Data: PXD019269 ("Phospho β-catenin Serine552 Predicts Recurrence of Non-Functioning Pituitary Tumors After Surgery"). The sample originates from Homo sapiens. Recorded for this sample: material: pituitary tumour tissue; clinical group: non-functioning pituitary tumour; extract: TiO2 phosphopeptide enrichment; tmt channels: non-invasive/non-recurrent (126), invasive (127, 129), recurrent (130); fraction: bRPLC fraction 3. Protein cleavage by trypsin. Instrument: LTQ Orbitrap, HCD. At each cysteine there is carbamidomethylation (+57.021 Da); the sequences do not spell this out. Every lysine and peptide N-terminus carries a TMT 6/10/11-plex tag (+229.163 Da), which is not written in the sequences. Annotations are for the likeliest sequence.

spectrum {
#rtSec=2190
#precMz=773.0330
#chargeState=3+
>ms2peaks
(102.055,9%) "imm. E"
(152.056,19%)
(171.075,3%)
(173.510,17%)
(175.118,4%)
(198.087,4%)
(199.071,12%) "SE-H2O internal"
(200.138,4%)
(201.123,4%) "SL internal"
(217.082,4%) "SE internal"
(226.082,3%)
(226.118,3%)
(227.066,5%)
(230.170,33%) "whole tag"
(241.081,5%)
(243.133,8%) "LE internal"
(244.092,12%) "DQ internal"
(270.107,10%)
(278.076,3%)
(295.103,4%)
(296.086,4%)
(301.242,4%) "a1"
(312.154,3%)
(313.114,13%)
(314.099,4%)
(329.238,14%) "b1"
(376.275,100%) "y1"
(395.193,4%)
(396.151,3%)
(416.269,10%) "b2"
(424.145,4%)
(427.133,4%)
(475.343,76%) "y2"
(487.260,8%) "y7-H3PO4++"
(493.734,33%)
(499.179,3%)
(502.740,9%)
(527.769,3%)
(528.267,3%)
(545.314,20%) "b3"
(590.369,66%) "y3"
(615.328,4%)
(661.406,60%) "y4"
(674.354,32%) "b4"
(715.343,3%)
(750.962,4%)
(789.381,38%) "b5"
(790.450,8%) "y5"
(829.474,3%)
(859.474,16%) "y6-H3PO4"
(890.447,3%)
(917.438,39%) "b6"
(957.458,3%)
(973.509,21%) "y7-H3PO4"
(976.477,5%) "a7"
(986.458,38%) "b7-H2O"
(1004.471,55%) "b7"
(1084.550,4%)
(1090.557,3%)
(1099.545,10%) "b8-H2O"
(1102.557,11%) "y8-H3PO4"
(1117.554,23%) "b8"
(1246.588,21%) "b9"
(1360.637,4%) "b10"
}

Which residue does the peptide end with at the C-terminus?
That is lysine (K).

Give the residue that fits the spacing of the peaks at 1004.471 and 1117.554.
Gap of 113.083 observed, consistent with residue mass 113.084 for leucine or isoleucine (L/I).

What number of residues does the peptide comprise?
Its length is 16 residues.

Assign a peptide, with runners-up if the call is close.
VSEEDQSLENS(ph)EADVK
Confidence: 0.99

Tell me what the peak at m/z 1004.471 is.
At m/z 1004.471 the ion is b7, which denotes the first 7 residues (VSEEDQS), charge 1+.

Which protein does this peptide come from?
ATP-binding cassette sub-family A member 2 (ABCA2, Q9BZC7), residues 1321 to 1336.